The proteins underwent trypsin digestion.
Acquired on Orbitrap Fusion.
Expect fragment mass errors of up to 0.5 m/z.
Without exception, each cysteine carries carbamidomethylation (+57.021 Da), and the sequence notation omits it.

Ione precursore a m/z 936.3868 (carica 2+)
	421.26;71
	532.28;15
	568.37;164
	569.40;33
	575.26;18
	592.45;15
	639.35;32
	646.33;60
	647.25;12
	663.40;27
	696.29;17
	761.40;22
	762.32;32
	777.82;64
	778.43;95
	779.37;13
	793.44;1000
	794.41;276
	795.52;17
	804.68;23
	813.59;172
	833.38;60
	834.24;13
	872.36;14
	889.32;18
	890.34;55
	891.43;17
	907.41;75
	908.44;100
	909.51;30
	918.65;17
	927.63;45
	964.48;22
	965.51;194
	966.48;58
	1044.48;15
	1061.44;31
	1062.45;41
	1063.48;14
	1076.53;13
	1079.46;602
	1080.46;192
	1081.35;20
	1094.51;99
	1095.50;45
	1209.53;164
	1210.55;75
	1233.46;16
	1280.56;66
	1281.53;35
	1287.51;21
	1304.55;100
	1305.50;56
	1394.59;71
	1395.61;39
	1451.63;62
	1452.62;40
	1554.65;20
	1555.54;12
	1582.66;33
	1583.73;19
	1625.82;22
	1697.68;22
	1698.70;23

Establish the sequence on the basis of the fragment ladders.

The 2+ precursor at m/z 936.3868 corresponds to a neutral mass of 1870.759 Da.

y ladder (C-terminus first), start = water + proton (19.018):
y ion 421.26: +402.24 = a gap that this step does not resolve
y ion 568.37: +147.11 = F
y ion 639.35: +70.98 = A
y ion 793.44: +154.09 = a gap that may be G + P (this step gives no order)
y ion 908.44: +115.00 = D
y ion 965.51: +57.07 = G
y ion 1094.51: +129.00 = E
y ion 1209.53: +115.02 = D
y ion 1280.56: +71.03 = A
y ion 1394.59: +114.03 = N
y ion 1625.82: +231.23 = a gap that may be A + C(+57.02) (this step gives no order)
Mass difference, last y ion to MH+: 245.95 = a gap that may be D + M, or F + V, or M(+15.99) + V (this step gives no order)

b ladder from the N-terminus, baseline proton = 1.007:
b ion 663.40: +662.39 = a gap that this step does not resolve
b ion 778.43: +115.03 = D
b ion 907.41: +128.98 = E
b ion 964.48: +57.07 = G
b ion 1079.46: +114.98 = D
b ion 1304.55: +225.09 = a gap that may be K/Q + P (this step gives no order)
b ion 1451.63: +147.08 = F
b ion 1582.66: +131.03 = M
b ion 1697.68: +115.02 = D
Last b ion to whole peptide (MH+, less water): 156.08 = R

These singly charged ions give only part of the sequence: <gap 245.95><gap 231.23>NADEGD<gap 154.09>AFMDR.

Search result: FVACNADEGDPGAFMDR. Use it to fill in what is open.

245.95 = FV (calculated 246.137)
231.23 = AC[Carbamidomethyl] (calculated 231.068)
154.09 = PG (calculated 154.074)
Peptide mass: 1870.761 Da (calculated).

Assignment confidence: 99%
Assignments: {"y3": 421.26, "y4": 568.37, "y4 isotope": 569.40, "b5-NH3": 575.26, "y5": 639.35, "b6-NH3": 646.33, "b6-NH3 isotope": 647.25, "b6": 663.40, "b7-NH3": 761.40, "y14++": 777.82, "b7": 778.43, "b7 isotope": 779.37, "y7": 793.44, "y7 isotope": 794.41, "y15++": 813.59, "b8": 907.41, "y8": 908.44, "y8 isotope": 909.51, "prec-H2O++": 927.63, "b9": 964.48, "y9": 965.51, "y9 isotope": 966.48, "b10-H2O": 1061.44, "b10-NH3": 1062.45, "b10-NH3 isotope": 1063.48, "y10-H2O": 1076.53, "b10": 1079.46, "b10 isotope": 1080.46, "y10": 1094.51, "y10 isotope": 1095.50, "y11": 1209.53, "y11 isotope": 1210.55, "y12": 1280.56, "y12 isotope": 1281.53, "b13-NH3": 1287.51, "b13": 1304.55, "b13 isotope": 1305.50, "y13": 1394.59, "y13 isotope": 1395.61, "b14": 1451.63, "b14 isotope": 1452.62, "b15": 1582.66, "b15 isotope": 1583.73, "y15": 1625.82, "b16": 1697.68, "b16 isotope": 1698.70}